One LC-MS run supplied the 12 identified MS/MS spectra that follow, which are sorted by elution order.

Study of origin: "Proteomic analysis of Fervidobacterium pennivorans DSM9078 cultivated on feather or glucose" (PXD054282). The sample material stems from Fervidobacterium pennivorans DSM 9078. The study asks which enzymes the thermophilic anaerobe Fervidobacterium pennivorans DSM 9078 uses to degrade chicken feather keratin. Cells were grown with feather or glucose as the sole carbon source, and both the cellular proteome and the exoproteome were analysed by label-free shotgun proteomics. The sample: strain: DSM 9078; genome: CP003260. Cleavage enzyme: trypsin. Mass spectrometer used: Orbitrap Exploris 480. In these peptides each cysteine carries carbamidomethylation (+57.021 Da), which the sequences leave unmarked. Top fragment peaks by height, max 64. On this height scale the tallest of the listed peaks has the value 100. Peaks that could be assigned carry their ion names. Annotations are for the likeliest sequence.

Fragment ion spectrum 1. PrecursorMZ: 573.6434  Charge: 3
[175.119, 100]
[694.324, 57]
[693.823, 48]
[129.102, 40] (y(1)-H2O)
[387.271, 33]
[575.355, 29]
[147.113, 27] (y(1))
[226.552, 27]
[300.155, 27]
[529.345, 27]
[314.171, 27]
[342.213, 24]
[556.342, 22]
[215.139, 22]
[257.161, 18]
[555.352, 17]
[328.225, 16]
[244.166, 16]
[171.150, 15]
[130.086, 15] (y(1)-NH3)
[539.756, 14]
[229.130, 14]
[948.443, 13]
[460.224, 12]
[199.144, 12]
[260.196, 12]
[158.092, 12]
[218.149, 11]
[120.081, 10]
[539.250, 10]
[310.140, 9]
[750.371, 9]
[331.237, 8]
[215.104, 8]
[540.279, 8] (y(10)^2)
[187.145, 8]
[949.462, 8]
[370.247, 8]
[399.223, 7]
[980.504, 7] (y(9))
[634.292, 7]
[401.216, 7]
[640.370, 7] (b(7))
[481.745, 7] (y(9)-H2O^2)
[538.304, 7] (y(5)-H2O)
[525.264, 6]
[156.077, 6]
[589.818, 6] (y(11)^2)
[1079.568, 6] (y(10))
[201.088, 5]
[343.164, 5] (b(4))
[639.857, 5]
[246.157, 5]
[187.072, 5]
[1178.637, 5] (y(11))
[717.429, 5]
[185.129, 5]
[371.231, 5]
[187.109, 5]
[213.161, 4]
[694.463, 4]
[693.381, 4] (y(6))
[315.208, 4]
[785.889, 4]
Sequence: AGVDVVVVDTAHGHSKK, 90%

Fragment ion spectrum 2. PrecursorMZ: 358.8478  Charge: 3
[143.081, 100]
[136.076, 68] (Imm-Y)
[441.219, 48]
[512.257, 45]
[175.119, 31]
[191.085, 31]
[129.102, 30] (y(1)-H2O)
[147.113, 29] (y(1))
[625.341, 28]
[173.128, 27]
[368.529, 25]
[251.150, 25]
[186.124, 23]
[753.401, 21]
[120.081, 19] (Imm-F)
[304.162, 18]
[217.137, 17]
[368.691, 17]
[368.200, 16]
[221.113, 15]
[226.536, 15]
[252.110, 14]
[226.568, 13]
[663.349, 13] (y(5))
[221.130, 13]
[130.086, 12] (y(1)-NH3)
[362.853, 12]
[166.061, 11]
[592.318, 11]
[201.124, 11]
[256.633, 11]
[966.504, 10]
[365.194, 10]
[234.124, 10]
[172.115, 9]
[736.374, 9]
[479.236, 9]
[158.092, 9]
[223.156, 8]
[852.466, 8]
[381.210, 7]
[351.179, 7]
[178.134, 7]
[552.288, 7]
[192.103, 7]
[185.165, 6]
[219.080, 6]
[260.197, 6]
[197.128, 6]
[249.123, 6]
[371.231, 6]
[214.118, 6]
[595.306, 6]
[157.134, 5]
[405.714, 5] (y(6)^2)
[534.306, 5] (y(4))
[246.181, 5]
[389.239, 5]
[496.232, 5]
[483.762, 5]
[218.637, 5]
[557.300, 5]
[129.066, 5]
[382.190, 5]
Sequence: YTFEQMKK, 98%

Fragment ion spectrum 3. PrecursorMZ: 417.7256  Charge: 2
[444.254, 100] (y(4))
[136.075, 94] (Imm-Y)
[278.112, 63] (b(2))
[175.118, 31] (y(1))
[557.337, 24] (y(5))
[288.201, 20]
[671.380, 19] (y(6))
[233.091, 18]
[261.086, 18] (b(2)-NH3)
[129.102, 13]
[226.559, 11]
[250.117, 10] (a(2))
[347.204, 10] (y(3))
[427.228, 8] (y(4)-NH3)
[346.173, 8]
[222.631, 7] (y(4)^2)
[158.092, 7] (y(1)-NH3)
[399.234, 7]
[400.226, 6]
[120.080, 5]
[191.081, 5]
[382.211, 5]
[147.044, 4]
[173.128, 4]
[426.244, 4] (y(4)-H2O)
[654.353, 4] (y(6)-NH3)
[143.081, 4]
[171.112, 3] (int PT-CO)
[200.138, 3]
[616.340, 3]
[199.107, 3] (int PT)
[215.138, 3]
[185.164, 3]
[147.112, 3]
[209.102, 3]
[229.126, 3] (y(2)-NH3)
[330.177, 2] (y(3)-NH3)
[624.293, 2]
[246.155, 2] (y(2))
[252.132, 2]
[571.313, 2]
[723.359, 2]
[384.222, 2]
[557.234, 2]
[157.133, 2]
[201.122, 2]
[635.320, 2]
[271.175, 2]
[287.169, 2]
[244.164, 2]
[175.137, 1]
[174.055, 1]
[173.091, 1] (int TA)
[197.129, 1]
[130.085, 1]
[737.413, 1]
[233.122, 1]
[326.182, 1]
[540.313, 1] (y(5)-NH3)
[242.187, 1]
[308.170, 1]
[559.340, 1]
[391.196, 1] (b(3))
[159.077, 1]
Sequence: YNIPTAR, 99%

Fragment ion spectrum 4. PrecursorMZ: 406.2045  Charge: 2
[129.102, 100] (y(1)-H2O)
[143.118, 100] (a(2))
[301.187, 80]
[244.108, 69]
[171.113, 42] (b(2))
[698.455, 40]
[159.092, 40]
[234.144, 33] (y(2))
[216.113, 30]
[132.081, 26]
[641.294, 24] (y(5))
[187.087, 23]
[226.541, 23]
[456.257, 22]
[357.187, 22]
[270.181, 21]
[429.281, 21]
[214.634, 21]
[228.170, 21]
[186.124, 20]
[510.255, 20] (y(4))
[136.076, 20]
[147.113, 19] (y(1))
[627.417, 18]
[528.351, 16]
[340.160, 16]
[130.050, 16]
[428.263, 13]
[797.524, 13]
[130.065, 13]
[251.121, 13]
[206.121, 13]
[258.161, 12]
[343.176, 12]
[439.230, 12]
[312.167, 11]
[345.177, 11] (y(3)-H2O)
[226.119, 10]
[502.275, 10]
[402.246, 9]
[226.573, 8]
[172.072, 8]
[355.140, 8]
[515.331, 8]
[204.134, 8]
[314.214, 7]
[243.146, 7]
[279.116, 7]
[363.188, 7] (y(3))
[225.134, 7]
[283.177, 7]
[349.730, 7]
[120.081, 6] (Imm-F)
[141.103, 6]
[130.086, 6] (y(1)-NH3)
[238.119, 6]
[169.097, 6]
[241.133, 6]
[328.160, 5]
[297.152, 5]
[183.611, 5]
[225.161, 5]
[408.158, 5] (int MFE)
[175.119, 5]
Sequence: GLMFESK, 98%

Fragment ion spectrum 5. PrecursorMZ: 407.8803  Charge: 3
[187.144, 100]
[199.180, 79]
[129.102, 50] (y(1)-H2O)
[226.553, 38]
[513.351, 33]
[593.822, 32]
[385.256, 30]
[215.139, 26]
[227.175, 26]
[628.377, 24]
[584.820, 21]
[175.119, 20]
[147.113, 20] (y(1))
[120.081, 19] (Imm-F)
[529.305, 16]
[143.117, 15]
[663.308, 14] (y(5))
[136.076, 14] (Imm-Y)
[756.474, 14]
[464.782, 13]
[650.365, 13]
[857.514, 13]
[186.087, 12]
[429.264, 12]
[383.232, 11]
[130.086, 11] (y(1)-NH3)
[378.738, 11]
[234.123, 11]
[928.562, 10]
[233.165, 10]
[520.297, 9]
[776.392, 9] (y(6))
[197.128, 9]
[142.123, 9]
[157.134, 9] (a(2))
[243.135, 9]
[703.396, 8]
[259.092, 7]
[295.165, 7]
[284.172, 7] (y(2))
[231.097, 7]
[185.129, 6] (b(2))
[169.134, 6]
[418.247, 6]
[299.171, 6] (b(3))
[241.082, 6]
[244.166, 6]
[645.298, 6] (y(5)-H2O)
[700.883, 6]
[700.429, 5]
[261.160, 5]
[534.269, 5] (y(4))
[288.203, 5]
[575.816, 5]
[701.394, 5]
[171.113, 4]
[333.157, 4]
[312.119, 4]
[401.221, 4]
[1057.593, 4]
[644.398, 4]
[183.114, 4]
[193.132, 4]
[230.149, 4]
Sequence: LANFIESYHK, 90%

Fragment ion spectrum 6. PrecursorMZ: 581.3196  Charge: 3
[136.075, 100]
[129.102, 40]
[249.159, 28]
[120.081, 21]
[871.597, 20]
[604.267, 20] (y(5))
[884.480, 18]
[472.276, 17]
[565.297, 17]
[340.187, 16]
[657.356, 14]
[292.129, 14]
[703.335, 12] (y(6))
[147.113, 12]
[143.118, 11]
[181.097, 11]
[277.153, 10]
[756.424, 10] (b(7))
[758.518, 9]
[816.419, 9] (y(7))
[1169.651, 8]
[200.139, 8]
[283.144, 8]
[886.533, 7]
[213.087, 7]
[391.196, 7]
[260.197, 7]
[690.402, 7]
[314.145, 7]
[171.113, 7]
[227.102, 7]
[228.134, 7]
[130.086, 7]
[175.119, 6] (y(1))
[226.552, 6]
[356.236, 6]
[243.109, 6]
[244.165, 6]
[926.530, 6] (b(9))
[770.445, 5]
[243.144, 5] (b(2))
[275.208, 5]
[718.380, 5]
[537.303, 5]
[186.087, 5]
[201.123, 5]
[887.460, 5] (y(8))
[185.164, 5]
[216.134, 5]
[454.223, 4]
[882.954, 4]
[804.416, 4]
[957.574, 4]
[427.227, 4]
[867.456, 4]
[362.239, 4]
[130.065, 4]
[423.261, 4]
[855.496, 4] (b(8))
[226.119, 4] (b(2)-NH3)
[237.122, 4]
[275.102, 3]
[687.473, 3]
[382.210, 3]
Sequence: NKLTVAEVALVGNEER, 90%

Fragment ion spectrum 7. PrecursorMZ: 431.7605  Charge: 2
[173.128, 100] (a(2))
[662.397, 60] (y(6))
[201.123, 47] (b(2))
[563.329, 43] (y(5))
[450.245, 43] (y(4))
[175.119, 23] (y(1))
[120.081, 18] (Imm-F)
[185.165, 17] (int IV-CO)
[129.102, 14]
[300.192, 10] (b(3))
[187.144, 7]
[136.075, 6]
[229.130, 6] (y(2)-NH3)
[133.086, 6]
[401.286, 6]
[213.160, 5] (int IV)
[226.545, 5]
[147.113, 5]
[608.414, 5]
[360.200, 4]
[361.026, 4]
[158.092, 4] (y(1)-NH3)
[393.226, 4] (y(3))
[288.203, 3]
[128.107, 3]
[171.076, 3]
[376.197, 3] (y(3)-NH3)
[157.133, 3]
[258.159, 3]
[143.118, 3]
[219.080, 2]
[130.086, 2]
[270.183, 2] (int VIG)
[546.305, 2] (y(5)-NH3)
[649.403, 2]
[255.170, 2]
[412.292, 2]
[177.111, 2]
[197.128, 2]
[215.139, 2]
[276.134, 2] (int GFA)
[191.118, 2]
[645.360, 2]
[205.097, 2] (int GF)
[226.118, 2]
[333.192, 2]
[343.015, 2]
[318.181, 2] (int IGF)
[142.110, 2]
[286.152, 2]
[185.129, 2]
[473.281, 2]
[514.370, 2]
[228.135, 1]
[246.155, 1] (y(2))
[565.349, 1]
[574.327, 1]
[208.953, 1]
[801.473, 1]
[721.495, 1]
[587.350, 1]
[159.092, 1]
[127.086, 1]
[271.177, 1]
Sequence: SIVIGFAR, 99%

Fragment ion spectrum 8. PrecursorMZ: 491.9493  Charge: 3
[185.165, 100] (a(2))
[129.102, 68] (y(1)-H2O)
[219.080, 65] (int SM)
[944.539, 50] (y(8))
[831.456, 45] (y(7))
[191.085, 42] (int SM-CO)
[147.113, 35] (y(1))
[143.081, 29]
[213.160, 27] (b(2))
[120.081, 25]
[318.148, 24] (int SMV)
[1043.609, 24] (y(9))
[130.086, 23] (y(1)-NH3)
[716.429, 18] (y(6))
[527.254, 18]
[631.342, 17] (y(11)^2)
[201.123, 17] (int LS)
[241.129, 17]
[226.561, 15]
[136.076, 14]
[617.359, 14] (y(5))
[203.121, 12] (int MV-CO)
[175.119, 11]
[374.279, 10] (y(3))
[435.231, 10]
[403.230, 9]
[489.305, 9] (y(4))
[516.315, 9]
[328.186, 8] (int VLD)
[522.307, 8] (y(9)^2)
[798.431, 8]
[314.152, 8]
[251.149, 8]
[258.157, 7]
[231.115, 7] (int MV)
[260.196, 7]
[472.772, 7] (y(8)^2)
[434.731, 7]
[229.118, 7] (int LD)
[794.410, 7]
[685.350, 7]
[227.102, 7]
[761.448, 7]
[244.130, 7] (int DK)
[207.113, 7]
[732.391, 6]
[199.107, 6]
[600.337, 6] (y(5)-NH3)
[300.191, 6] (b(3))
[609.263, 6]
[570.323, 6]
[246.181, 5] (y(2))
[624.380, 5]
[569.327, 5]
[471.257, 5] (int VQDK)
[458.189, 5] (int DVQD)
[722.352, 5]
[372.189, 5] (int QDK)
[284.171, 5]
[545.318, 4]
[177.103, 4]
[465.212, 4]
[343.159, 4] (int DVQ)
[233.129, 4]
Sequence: VLSMVLDVQDKVK, 99%

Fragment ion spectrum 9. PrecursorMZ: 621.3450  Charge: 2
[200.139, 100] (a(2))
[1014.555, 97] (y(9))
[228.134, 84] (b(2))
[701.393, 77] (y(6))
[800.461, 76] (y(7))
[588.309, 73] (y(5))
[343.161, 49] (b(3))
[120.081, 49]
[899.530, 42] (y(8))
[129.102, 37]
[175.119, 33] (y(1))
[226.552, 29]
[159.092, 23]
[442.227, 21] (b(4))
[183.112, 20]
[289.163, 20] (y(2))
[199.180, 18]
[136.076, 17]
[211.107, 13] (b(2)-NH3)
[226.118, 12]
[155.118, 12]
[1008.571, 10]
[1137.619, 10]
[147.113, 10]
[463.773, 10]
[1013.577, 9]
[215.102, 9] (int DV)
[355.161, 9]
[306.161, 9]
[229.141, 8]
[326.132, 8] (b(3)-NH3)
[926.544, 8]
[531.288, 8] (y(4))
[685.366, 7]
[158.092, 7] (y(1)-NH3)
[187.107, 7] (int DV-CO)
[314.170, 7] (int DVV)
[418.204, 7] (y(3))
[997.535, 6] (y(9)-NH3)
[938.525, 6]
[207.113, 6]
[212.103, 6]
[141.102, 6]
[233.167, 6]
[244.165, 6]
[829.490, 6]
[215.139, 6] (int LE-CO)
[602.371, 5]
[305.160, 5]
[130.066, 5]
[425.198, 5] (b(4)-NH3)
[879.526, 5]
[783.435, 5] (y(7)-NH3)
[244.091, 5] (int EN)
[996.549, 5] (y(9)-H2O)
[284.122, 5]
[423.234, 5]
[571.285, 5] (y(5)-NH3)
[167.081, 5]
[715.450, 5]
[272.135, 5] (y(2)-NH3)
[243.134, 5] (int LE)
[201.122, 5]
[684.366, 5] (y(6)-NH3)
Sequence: NLDVVLGLENR, 99%

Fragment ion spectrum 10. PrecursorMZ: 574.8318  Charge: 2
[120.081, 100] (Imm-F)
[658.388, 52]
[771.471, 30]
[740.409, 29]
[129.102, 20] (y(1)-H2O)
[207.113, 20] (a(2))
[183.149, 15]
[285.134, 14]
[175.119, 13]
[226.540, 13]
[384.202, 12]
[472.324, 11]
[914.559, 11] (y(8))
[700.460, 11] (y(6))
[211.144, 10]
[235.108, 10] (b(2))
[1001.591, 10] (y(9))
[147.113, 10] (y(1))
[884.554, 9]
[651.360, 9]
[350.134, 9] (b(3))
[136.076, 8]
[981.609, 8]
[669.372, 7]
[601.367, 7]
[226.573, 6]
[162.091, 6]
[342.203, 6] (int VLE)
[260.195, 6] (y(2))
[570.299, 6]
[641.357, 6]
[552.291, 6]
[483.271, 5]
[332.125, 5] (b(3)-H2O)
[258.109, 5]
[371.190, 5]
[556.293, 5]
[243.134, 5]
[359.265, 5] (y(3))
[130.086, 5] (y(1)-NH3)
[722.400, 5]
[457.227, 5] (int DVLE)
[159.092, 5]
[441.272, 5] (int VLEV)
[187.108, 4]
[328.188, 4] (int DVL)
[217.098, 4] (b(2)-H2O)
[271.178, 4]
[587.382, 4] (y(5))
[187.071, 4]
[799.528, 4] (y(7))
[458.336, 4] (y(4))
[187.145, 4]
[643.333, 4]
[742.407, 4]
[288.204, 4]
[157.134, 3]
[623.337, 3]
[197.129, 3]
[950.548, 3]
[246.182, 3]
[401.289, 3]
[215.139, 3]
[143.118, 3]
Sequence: FSDVLEVVLK, 99%
Probably mixed in: FHVVSVAPLLGEAIIR/3 at m/z 574.34, with y(1) 175.119, b(2) 285.134, y(2) 288.204, b(3) 384.202, y(3) 401.289, y(4) 472.324, b(4) 483.271, y(5) 601.367, y(6) 658.388, b(6) 669.372, b(7) 740.409, y(7) 771.471, y(8) 884.554, b(9) 950.548, y(9) 981.609

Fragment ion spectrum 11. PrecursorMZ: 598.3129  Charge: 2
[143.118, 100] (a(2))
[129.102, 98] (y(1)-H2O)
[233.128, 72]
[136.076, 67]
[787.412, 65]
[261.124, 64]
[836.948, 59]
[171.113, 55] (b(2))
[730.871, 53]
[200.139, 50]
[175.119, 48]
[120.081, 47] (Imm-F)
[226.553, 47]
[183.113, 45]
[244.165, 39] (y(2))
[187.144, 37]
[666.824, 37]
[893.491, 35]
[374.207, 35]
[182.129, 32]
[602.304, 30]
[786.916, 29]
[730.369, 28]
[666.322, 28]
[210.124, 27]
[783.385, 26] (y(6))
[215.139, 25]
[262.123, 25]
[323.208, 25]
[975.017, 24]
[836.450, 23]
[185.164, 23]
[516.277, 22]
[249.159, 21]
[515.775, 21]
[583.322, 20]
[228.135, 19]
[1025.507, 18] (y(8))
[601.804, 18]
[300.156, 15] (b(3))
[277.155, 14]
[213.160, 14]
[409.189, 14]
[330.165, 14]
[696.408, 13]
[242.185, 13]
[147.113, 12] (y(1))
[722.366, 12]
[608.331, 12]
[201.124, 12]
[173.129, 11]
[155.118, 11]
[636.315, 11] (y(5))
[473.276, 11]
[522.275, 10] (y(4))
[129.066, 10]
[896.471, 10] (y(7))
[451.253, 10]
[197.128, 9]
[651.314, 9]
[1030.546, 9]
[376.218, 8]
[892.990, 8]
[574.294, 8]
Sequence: AVEIFNFMPK, 99%

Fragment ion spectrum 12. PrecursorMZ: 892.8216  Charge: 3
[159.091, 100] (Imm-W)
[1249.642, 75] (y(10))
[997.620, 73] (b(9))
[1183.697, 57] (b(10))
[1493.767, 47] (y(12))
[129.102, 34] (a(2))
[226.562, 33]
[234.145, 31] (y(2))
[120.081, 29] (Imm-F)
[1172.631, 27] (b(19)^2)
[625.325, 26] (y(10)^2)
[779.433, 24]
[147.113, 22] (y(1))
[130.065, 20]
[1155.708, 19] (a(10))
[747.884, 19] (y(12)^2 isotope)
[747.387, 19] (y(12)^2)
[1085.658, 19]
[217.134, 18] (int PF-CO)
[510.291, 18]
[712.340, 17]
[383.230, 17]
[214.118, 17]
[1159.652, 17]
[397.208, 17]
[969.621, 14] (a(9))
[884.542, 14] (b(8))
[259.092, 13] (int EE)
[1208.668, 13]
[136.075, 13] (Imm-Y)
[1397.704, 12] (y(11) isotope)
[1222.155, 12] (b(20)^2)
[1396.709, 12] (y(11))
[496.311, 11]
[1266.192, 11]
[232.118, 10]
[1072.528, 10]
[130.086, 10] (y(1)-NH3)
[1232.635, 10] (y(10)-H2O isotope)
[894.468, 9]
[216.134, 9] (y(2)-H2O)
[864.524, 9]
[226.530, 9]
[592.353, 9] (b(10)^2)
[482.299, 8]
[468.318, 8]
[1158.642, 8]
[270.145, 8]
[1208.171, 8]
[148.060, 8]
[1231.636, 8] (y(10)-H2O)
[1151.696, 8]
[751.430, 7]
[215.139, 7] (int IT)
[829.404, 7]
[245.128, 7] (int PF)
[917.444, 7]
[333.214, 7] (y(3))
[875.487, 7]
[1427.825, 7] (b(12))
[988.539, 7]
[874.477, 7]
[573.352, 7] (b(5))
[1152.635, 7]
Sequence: VGLFRPITLWPFPYERLEEVSK, 90%